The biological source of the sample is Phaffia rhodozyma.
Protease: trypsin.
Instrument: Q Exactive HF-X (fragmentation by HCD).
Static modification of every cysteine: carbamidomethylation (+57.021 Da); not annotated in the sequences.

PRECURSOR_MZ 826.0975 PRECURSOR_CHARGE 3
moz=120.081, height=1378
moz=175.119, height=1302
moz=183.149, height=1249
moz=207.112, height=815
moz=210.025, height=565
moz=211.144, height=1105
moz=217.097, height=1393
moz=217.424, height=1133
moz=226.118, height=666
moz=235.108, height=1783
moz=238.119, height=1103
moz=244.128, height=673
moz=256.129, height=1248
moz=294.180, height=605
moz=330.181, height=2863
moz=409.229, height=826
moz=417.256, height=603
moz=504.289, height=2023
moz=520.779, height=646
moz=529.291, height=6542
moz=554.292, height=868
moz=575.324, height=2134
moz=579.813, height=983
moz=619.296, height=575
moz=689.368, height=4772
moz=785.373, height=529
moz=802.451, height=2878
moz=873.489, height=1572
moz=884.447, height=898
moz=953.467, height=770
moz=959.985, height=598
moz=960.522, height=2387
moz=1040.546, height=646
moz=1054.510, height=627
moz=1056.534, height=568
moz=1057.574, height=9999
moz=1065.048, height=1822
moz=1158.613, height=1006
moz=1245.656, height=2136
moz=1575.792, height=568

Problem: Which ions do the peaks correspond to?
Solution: 1057.57 is y9 | 529.29 is y9++ | 689.37 is y5 | 802.45 is y6 | 330.18 is b3-H2O | 960.52 is y8 | 1245.66 is y11 | 575.32 is y4 | 504.29 is y3 | 1065.05 is y20++ | 235.11 is b2 | 873.49 is y7 | 217.10 is b2-H2O | 120.08 is Imm-F | 175.12 is y1 | 183.15 is int. LP-CO | 256.13 is int. PSA | 211.14 is int. LP | 238.12 is int. PSA-H2O | 1158.61 is y10 | 579.81 is y10++ | 884.45 is b8-NH3 | 554.29 is int. PITNQ | 207.11 is a2 | 244.13 is int. SGV | 226.12 is int. SGV-H2O | 520.78 is y9-NH3++ | 1040.55 is y9-NH3 | 417.26 is y2 | 959.99 is y18++ | 1056.53 is y20-NH3++

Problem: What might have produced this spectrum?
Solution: FSLPITNQSSGVSTPSALNASK[+114.0429]R
Chance of being right: 0.99

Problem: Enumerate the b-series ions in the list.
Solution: b2.